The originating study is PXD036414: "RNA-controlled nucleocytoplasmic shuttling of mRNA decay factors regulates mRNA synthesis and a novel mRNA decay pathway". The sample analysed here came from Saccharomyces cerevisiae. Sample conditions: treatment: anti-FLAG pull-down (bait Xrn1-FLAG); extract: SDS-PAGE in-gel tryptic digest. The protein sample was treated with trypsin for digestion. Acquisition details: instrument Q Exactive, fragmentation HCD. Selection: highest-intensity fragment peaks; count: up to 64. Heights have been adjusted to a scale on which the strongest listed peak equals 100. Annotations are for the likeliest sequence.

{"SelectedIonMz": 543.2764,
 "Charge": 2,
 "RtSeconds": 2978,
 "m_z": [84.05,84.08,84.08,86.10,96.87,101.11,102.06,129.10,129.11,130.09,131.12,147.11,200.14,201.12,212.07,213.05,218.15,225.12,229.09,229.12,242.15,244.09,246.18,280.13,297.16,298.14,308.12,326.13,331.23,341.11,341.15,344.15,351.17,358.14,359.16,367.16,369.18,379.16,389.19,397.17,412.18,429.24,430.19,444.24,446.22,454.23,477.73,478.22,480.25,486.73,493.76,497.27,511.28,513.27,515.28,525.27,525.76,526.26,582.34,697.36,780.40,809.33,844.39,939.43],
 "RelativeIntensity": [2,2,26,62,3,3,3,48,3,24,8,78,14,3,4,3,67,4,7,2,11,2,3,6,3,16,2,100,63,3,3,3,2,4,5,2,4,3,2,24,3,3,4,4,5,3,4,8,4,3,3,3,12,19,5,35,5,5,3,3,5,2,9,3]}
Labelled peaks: y1 = 147.11; y2 = 246.18; y5 = 582.34; y6 = 697.36; y7 = 844.39; y8²⁺ = 486.73; b2 = 242.15; b3 = 389.19; b8 = 939.43; y1-H2O = 129.10; y1-NH3 = 130.09; y7-CH4SO = 780.40; y8-H2O²⁺ = 477.73; y8-NH3²⁺ = 478.22; b2-NH3 = 225.12; parent-CH4SO²⁺ = 511.28; imm. Q-NH3 = 84.05; imm. K-NH3 = 84.08; imm. L/I = 86.10; imm. K = 101.11
Putative peptide: LQM[Oxidation]DHQAVK
Confidence: 0.99
Molecular formula: C45H76N14O15S; Error: +4.3 ppm; Matched intensity: 40%; Backbone bonds with an ion: 6 of 8; Source protein: 5'-3' exoribonuclease 1 (XRN1, P22147); Taxon: Saccharomyces cerevisiae